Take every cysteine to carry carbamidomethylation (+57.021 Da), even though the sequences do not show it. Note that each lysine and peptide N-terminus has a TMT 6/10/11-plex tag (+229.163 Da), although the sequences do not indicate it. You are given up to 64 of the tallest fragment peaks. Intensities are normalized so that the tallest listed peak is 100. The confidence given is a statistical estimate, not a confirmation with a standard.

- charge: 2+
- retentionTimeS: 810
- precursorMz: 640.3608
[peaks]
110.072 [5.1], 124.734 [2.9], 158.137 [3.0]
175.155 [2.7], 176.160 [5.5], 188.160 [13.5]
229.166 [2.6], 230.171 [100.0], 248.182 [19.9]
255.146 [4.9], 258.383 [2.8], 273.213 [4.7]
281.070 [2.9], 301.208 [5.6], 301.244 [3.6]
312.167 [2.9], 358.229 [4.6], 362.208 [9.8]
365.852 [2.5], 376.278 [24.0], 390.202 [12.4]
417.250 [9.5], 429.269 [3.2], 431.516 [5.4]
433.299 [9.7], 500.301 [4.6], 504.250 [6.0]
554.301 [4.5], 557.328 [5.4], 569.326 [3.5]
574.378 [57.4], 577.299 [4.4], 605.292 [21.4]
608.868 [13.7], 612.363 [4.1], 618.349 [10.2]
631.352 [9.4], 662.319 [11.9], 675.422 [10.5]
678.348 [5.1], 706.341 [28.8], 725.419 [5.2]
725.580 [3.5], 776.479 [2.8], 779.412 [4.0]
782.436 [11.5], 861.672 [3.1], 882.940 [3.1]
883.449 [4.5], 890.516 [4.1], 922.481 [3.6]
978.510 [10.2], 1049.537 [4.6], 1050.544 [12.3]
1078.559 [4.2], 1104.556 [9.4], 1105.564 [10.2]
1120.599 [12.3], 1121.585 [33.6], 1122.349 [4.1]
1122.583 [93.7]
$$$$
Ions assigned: {"y1": 376.278, "y3": 574.378, "y4": 675.422, "y5": 776.479, "y6": 890.516, "b1": 390.202, "b2": 504.250, "b3": 605.292, "b4": 706.341, "a1": 362.208, "a3": 577.299, "a4": 678.348, "precursor-H2O 2+": 631.352, "whole tag": 230.171}
Rank 1: CNTTPTK
Chance of being right: 99%
Molecular formula: C48[13C]8H96N12[15N]2O17S
Theoretical neutral mass: 1278.7008 Da
Bond coverage: 5 of 6
Organism: Homo sapiens

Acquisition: The sample was sourced from Homo sapiens. Proteolysis was carried out with trypsin. The peptide ions were fragmented by HCD; the mass spectrometer was Q Exactive.